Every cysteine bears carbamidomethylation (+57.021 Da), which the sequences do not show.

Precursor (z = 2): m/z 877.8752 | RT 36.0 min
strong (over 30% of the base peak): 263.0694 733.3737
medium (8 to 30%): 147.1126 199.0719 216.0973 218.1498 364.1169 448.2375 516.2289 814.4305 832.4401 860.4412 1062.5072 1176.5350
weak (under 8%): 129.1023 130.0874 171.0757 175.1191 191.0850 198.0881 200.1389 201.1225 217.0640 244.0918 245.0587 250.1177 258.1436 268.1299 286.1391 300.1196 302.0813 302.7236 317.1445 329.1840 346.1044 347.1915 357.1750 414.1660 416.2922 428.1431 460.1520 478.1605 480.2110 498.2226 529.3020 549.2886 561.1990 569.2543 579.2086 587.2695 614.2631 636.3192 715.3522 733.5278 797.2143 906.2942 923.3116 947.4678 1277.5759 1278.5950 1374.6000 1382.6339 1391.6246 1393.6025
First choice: M(+15.99)DTNTNDDVPSTTEAK (confidence 99%)
Theoretical neutral mass: 1753.7312 Da; Precursor error: +2.6 ppm; Neutral mass: 1753.736 Da
Fragment assignments: 733.3737 (y(7)) | 263.0694 (b(2)) | 814.4305 (y(8)-H2O) | 218.1498 (y(2)) | 832.4401 (y(8)) | 199.0719 (b(2)-CH4SO) | 364.1169 (b(3)) | 1176.5350 (y(11)) | 147.1126 (y(1)) | 216.0973 (TN internal) | 448.2375 (y(4)) | 516.2289 (PSTTE internal) | 329.1840 (y(3)-H2O) | 1277.5759 (y(12)) | 129.1023 (y(1)-H2O) | 478.1605 (b(4)) | 947.4678 (y(9)) | 347.1915 (y(3)) | 549.2886 (y(5)) | 300.1196 (b(3)-CH4SO) | 636.3192 (y(6)) | 286.1391 (PST internal) | 201.1225 (y(2)-NH3) | 268.1299 (PST-H2O internal) | 923.3116 (b(8)) | 587.2695 (PSTTEA internal) | 130.0874 (y(1)-NH3) | 1391.6246 (y(13)) | 561.1990 (b(5)-H2O) | 198.0881 (TN-H2O internal) | 317.1445 (TNT internal) | 460.1520 (b(4)-H2O) | 245.0587 (b(2)-H2O) | 200.1389 (y(2)-H2O) | 1374.6000 (y(13)-NH3) | 579.2086 (b(5)) | 346.1044 (b(3)-H2O)

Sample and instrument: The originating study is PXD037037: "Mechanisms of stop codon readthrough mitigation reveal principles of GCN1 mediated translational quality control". The study's record names Caenorhabditis elegans and Homo sapiens. enzyme=trypsin. Which instrument and fragmentation? Q Exactive HF and HCD.